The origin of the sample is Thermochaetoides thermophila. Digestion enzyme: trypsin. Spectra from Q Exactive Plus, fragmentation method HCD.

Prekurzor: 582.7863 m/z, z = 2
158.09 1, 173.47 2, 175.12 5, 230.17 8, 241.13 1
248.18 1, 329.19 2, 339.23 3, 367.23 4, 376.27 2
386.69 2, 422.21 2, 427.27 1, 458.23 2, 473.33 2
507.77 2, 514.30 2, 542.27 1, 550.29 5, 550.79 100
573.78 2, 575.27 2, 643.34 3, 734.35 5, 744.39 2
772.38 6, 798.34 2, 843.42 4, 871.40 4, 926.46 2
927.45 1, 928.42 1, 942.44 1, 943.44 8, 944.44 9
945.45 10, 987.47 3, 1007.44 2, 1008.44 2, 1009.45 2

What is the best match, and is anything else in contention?
[TMT6plex]-HFEEAM[Oxidation]R (confident)

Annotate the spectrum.
175.12 y1
798.34 y6
367.23 b1
514.30 b2
643.34 b3
772.38 b4
386.69 b4²⁺
843.42 b5
422.21 b5²⁺
158.09 y1-NH3
329.19 y3-CH4SO
458.23 y4-CH4SO
734.35 y6-CH4SO
926.46 b6-CH4SO
339.23 a1
744.39 a4
550.79 prec-CH4SO²⁺
573.78 prec-H2O²⁺
230.17 intact tag

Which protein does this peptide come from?
Putative cell division control protein (CTHT_0027280, G0S6Y2, Chaetomium thermophilum), residues 753 to 759.

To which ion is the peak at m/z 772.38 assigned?
The peak at m/z 772.38 belongs to b4, i.e. the first 4 residues (HFEE), charge 1+.